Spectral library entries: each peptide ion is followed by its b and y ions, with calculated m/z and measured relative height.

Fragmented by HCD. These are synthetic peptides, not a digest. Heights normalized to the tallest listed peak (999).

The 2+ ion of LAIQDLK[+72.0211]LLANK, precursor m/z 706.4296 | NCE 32
Mz = 147.113; RelativeIntensity = 758; assignment = y(1)+
Mz = 185.128; RelativeIntensity = 999; assignment = b(2)+
Mz = 261.156; RelativeIntensity = 674; assignment = y(2)+
Mz = 298.213; RelativeIntensity = 96; assignment = b(3)+
Mz = 332.193; RelativeIntensity = 721; assignment = y(3)+
Mz = 426.271; RelativeIntensity = 37; assignment = b(4)+
Mz = 445.277; RelativeIntensity = 508; assignment = y(4)+
Mz = 541.298; RelativeIntensity = 488; assignment = b(5)+
Mz = 557.827; RelativeIntensity = 123; assignment = y(9)++
Mz = 558.361; RelativeIntensity = 568; assignment = y(5)+
Mz = 614.369; RelativeIntensity = 133; assignment = y(10)++
Mz = 654.382; RelativeIntensity = 88; assignment = b(6)+
Mz = 758.477; RelativeIntensity = 310; assignment = y(6)+
Mz = 854.498; RelativeIntensity = 31; assignment = b(7)+
Mz = 871.561; RelativeIntensity = 420; assignment = y(7)+
Mz = 967.582; RelativeIntensity = 41; assignment = b(8)+
Mz = 986.588; RelativeIntensity = 589; assignment = y(8)+
Mz = 1114.647; RelativeIntensity = 735; assignment = y(9)+
Mz = 1298.768; RelativeIntensity = 125; assignment = y(11)+

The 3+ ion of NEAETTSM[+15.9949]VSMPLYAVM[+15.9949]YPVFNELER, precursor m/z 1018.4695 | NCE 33
Mz = 175.119; RelativeIntensity = 159; assignment = y(1)+
Mz = 244.093; RelativeIntensity = 179; assignment = b(2)+
Mz = 304.162; RelativeIntensity = 36; assignment = y(2)+
Mz = 315.130; RelativeIntensity = 97; assignment = b(3)+
Mz = 417.246; RelativeIntensity = 69; assignment = y(3)+
Mz = 444.173; RelativeIntensity = 61; assignment = b(4)+
Mz = 502.264; RelativeIntensity = 69; assignment = y(8)++
Mz = 545.220; RelativeIntensity = 22; assignment = b(5)+
Mz = 546.288; RelativeIntensity = 27; assignment = y(4)+
Mz = 583.796; RelativeIntensity = 31; assignment = y(9)++
Mz = 646.268; RelativeIntensity = 23; assignment = b(6)+
Mz = 660.331; RelativeIntensity = 69; assignment = y(5)+
Mz = 733.300; RelativeIntensity = 14; assignment = b(7)+
Mz = 807.400; RelativeIntensity = 156; assignment = y(6)+
Mz = 880.335; RelativeIntensity = 26; assignment = b(8)+
Mz = 906.468; RelativeIntensity = 69; assignment = y(7)+
Mz = 979.404; RelativeIntensity = 63; assignment = b(9)+
Mz = 1003.521; RelativeIntensity = 999; assignment = y(8)+
Mz = 1066.436; RelativeIntensity = 34; assignment = b(10)+
Mz = 1166.584; RelativeIntensity = 385; assignment = y(9)+
Mz = 1197.476; RelativeIntensity = 66; assignment = b(11)+
Mz = 1313.620; RelativeIntensity = 140; assignment = y(10)+
Mz = 1407.613; RelativeIntensity = 31; assignment = b(13)+
Mz = 1412.688; RelativeIntensity = 73; assignment = y(11)+
Mz = 1483.725; RelativeIntensity = 50; assignment = y(12)+
Mz = 1646.788; RelativeIntensity = 18; assignment = y(13)+
Mz = 1856.925; RelativeIntensity = 20; assignment = y(15)+

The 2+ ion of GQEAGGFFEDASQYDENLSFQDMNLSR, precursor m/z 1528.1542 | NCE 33
Mz = 175.119; RelativeIntensity = 392; assignment = y(1)+
Mz = 186.087; RelativeIntensity = 368; assignment = b(2)+
Mz = 620.318; RelativeIntensity = 992; assignment = y(5)+
Mz = 735.345; RelativeIntensity = 525; assignment = y(6)+
Mz = 863.404; RelativeIntensity = 710; assignment = y(7)+
Mz = 1097.504; RelativeIntensity = 999; assignment = y(9)+
Mz = 1453.674; RelativeIntensity = 563; assignment = y(12)+

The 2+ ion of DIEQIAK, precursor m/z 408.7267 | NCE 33
Mz = 147.113; RelativeIntensity = 999; assignment = y(1)+
Mz = 218.150; RelativeIntensity = 436; assignment = y(2)+
Mz = 229.118; RelativeIntensity = 250; assignment = b(2)+
Mz = 331.234; RelativeIntensity = 295; assignment = y(3)+
Mz = 351.213; RelativeIntensity = 15; assignment = y(6)++
Mz = 358.161; RelativeIntensity = 29; assignment = b(3)+
Mz = 459.293; RelativeIntensity = 144; assignment = y(4)+
Mz = 486.219; RelativeIntensity = 8; assignment = b(4)+
Mz = 588.335; RelativeIntensity = 667; assignment = y(5)+
Mz = 701.419; RelativeIntensity = 28; assignment = y(6)+

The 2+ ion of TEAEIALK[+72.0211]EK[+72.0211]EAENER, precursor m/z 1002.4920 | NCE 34
Mz = 175.119; RelativeIntensity = 569; assignment = y(1)+
Mz = 231.098; RelativeIntensity = 348; assignment = b(2)+
Mz = 302.135; RelativeIntensity = 300; assignment = b(3)+
Mz = 418.204; RelativeIntensity = 274; assignment = y(3)+
Mz = 431.177; RelativeIntensity = 478; assignment = b(4)+
Mz = 547.247; RelativeIntensity = 256; assignment = y(4)+
Mz = 618.284; RelativeIntensity = 351; assignment = y(5)+
Mz = 747.327; RelativeIntensity = 304; assignment = y(6)+
Mz = 947.443; RelativeIntensity = 437; assignment = y(7)+
Mz = 1076.485; RelativeIntensity = 639; assignment = y(8)+
Mz = 1276.602; RelativeIntensity = 916; assignment = y(9)+
Mz = 1389.686; RelativeIntensity = 532; assignment = y(10)+
Mz = 1460.723; RelativeIntensity = 999; assignment = y(11)+
Mz = 1573.807; RelativeIntensity = 263; assignment = y(12)+